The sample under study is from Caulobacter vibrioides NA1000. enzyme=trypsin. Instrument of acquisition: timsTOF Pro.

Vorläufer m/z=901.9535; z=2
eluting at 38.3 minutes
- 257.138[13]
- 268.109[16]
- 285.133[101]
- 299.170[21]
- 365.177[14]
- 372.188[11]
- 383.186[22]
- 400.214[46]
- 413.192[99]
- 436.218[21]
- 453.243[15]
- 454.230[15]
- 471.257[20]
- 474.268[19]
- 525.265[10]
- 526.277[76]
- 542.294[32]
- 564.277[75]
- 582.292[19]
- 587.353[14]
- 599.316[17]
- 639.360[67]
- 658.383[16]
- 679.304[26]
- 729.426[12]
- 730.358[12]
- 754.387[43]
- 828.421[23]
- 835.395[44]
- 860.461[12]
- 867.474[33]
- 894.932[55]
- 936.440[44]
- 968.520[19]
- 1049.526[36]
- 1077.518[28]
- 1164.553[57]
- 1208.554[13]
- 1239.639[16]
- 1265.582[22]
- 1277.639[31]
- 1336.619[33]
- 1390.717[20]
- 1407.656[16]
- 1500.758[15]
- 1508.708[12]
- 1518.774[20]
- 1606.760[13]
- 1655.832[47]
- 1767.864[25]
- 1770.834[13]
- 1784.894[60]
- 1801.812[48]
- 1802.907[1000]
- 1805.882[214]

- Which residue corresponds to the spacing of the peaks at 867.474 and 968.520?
  The distance between the peaks is 101.046, which fits the residue mass of threonine (T), 101.048.

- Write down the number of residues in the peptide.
  It has 15 residues.

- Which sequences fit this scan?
  - FHQLIDLTGVDYPER (99%)

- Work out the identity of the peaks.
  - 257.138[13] a2+
- 268.109[16] ?
- 285.133[101] b2+
- 299.170[21] ?
- 365.177[14] ?
- 372.188[11] ?
- 383.186[22] ?
- 400.214[46] ?
- 413.192[99] b3+
- 436.218[21] ?
- 453.243[15] ?
- 454.230[15] ?
- 471.257[20] ?
- 474.268[19] ?
- 525.265[10] y9++
- 526.277[76] b4+
- 542.294[32] ?
- 564.277[75] y4+
- 582.292[19] ?
- 587.353[14] ?
- 599.316[17] ?
- 639.360[67] b5+
- 658.383[16] ?
- 679.304[26] y5+
- 729.426[12] ?
- 730.358[12] ?
- 754.387[43] b6+
- 828.421[23] y14++
- 835.395[44] y7+
- 860.461[12] ?
- 867.474[33] b7+
- 894.932[55] ?
- 936.440[44] y8+
- 968.520[19] b8+
- 1049.526[36] y9+
- 1077.518[28] ?
- 1164.553[57] y10+
- 1208.554[13] ?
- 1239.639[16] b11+
- 1265.582[22] ?
- 1277.639[31] y11+
- 1336.619[33] ?
- 1390.717[20] y12+
- 1407.656[16] ?
- 1500.758[15] y13-H2O+
- 1508.708[12] ?
- 1518.774[20] y13+
- 1606.760[13] ?
- 1655.832[47] y14+
- 1767.864[25] ?
- 1770.834[13] ?
- 1784.894[60] ?
- 1801.812[48] ?
- 1802.907[1000] precursor+
- 1805.882[214] ?

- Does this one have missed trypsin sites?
  Count: 0.

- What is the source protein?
  NADH-quinone oxidoreductase subunit C (nuoC, Q9A6X2), residues 53 to 67.

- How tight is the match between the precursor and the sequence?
  Expected m/z 901.9572; deviation -4.1 ppm.